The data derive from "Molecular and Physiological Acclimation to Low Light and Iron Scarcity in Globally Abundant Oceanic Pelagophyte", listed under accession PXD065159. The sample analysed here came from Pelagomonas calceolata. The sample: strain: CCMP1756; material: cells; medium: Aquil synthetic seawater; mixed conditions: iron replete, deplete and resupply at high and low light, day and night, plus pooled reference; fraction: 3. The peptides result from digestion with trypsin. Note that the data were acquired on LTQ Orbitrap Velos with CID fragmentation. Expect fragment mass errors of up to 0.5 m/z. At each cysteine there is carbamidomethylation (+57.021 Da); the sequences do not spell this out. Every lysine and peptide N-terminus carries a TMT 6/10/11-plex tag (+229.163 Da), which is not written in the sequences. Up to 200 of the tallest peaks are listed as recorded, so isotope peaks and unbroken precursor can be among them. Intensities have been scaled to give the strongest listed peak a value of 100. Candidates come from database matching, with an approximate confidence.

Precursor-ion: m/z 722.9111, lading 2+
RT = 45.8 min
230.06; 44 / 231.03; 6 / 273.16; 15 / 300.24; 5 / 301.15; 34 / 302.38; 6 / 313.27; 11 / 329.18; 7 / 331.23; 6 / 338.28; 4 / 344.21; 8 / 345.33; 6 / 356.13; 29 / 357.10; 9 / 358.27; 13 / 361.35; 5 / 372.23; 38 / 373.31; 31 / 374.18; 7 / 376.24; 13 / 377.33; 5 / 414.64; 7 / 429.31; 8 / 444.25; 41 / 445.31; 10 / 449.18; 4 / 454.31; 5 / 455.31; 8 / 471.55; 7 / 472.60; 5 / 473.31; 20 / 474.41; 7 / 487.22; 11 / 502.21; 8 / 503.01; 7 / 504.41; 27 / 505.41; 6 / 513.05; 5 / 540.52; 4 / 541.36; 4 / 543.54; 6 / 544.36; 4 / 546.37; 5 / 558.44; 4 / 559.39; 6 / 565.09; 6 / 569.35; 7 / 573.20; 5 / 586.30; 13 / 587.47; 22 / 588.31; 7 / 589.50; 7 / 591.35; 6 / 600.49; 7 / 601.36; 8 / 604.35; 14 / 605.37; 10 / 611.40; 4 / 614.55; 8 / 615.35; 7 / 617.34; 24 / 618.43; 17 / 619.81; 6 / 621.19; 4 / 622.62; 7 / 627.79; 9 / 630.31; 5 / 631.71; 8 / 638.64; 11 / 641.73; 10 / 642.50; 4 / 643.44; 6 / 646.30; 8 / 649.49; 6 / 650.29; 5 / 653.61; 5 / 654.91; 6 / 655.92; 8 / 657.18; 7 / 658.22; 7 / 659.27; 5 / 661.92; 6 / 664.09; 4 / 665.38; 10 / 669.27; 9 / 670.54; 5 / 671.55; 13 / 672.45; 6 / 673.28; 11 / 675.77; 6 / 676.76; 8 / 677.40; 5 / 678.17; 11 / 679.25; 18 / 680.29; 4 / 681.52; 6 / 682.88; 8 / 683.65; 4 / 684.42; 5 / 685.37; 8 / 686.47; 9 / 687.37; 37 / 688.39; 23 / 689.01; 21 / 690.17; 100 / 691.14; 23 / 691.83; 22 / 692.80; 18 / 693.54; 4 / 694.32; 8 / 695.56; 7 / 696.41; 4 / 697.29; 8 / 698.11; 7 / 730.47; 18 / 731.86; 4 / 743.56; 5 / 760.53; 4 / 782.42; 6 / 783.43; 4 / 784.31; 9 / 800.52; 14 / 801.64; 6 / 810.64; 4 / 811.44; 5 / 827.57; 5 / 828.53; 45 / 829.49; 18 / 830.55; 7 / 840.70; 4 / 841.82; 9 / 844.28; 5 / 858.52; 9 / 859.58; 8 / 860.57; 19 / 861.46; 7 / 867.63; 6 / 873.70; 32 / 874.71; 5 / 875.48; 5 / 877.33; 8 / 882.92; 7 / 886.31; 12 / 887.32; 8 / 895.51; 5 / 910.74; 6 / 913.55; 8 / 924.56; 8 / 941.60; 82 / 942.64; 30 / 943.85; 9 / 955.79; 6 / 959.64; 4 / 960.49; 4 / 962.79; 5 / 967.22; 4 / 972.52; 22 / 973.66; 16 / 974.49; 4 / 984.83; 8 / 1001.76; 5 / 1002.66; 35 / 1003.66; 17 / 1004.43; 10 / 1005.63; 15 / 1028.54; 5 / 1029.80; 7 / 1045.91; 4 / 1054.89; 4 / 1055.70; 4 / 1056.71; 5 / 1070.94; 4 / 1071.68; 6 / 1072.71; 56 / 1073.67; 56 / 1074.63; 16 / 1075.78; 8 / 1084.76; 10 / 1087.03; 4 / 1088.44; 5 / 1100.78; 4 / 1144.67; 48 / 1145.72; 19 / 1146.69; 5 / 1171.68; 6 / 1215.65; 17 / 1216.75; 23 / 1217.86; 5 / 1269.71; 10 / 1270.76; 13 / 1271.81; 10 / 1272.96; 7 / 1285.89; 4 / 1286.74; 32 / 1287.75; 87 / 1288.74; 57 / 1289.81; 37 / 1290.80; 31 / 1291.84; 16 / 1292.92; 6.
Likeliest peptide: AATNQILMPTR 99%
Modifications: only the fixed ones
Intensity explained: 28%
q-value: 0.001
Taxon: Pelagomonas calceolata
Order not shown by the fragments: P9-T10
What each peak is: 273.16 a1 | 301.15 b1 | 372.23 b2 | 455.31 b3-H2O | 473.31 b3 | 474.41 b3 13C | 487.22 y4-NH3 or y8++ | 504.41 y4 | 505.41 y4 13C | 559.39 a4 | 569.35 b4-H2O | 587.47 b4 | 588.31 b4 13C | 617.34 y5 | 730.47 y6 | 828.53 b6 | 829.49 b6 13C | 858.52 y7 | 924.56 b7-NH3 | 941.60 b7 | 942.64 b7 13C | 972.52 y8 | 973.66 y8 13C | 1072.71 b8 | 1073.67 y9 | 1074.63 y9 13C | 1144.67 y10 | 1145.72 y10 13C | 1270.76 b10 | 1271.81 b10 13C